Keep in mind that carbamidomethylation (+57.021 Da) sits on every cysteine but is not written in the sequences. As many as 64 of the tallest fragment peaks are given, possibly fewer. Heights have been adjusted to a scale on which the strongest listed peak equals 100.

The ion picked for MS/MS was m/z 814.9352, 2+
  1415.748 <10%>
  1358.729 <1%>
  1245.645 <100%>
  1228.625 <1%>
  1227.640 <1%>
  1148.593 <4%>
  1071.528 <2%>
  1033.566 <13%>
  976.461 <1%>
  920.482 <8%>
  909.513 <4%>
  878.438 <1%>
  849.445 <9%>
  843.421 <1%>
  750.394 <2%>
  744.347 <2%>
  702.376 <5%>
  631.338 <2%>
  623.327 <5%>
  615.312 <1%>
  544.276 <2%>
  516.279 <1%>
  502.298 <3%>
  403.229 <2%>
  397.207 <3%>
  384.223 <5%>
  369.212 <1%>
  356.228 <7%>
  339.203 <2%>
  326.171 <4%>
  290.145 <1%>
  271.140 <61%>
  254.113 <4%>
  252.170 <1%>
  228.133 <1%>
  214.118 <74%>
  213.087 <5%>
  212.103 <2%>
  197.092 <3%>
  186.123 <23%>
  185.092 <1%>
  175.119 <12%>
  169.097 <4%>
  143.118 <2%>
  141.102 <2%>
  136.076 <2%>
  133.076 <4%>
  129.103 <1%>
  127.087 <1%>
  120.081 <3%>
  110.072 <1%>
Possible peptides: {"NVGIPDLAFAEVIDR": "confident, 99%"}
Modified residues: none
Molecular formula: C73H117N19O23
Calculated monoisotopic mass: 1627.8570 Da
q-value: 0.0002
Residues the ladder does not order: N1-V2
Assignments: 120.081 (immonium F); 175.119 (y1); 185.092 (internal PD-CO); 186.123 (a2); 197.092 (b2-NH3); 213.087 (internal PD); 214.118 (b2); 254.113 (b3-NH3); 271.140 (b3); 290.145 (y2); 326.171 (internal IPD); 356.228 (a4); 384.223 (b4); 397.207 (internal PDLA); 403.229 (y3); 502.298 (y4); 544.276 (internal PDLAF); 615.312 (internal PDLAFA); 623.327 (y11^2); 631.338 (y5); 702.376 (y6); 849.445 (y7); 920.482 (y8); 1033.566 (y9); 1148.593 (y10); 1227.640 (y11-H2O); 1228.625 (y11-NH3); 1245.645 (y11); 1358.729 (y12); 1415.748 (y13)

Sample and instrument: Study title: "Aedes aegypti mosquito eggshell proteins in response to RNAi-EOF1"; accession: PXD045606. Organism of origin: Aedes aegypti aegypti. Conditions of this sample: material: eggshell from mature ovarian follicles; extract: 6 M guanidine hydrochloride extraction, gel band; time: 4 days after blood meal. The protease here was trypsin. The instrument was Q Exactive Plus.